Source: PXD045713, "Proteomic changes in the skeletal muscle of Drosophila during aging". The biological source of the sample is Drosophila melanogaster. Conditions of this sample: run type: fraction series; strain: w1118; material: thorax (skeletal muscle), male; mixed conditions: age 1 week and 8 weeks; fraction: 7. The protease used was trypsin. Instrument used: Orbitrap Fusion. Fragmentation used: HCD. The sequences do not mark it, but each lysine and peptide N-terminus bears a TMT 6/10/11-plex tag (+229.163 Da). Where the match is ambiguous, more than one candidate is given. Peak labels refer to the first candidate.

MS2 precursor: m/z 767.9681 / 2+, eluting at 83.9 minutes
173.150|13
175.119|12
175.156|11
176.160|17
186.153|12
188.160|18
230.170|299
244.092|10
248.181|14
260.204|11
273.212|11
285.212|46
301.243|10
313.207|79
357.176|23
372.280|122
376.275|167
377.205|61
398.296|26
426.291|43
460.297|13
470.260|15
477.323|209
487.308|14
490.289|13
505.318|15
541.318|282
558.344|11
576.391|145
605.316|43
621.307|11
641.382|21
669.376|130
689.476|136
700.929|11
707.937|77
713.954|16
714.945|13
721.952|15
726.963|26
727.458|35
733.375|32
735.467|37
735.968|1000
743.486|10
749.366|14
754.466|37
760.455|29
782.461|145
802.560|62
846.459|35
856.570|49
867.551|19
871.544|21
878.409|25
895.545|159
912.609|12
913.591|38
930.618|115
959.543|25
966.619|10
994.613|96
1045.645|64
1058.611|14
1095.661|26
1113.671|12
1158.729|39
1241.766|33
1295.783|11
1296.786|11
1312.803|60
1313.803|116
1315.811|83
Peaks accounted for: [(230.170, "whole tag"), (357.176, "IDQ internal"), (376.275, "y1"), (377.205, "b1"), (426.291, "b2-64"), (460.297, "y2-17"), (470.260, "IDQL internal"), (477.323, "y2"), (490.289, "b2"), (541.318, "b3-64"), (576.391, "y3"), (605.316, "b3"), (669.376, "b4-64"), (689.476, "y4"), (733.375, "b4"), (735.968, "p-64^2"), (782.461, "b5-64"), (802.560, "y5"), (846.459, "b5"), (895.545, "b6-64"), (912.609, "y6-18"), (913.591, "y6-17"), (930.618, "y6"), (959.543, "b6"), (994.613, "b7-64"), (1045.645, "y7"), (1058.611, "b7"), (1095.661, "b8-64"), (1158.729, "y8")]
Suggested sequence: M(ox)IDQLLVTK
Confidence in the match: 0.99
Molecular formula: C63[13C]8H125N13[15N]2O19S
Share of listed intensity explained: 73%
Bonds covered: 8 of 8
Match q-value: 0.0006
Measured neutral mass: 1533.922 Da
Residues whose order the peaks leave open: none